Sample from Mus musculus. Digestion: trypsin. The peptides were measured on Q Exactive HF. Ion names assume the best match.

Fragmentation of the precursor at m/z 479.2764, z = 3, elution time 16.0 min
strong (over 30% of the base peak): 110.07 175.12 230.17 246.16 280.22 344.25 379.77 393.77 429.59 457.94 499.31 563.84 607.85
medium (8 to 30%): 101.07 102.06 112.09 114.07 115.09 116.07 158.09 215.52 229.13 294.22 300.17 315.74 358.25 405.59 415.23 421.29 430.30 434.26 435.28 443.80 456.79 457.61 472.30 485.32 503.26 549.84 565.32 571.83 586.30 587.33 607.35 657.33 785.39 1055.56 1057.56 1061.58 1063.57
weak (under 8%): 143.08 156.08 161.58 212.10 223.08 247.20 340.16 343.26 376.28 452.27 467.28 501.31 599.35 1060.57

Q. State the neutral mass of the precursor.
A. (m/z − 1.00728) × 3 = 1434.807 Da.

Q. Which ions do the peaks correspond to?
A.
| m/z | ion |
|---|---|
| 175.12 | y1 |
| 246.16 | y2 |
| 503.26 | y4 |
| 294.22 | b1(2+) |
| 358.25 | b2(2+) |
| 393.77 | b3(2+) |
| 467.28 | b4(2+) |
| 158.09 | y1-17 |
| 229.13 | y2-17 |
| 586.30 | y5-64 |
| 657.33 | y6-64 |
| 785.39 | y7-64 |
| 587.33 | b6-17(2+) |
| 457.94 | parent-64(3+) |
| 101.07 | immonium Q |
| 102.06 | immonium E |
| 112.09 | immonium R-17 |
| 230.17 | intact tag |

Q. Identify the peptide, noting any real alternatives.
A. (tmt)-K(tmt)QAM(ox)QEAR (secure)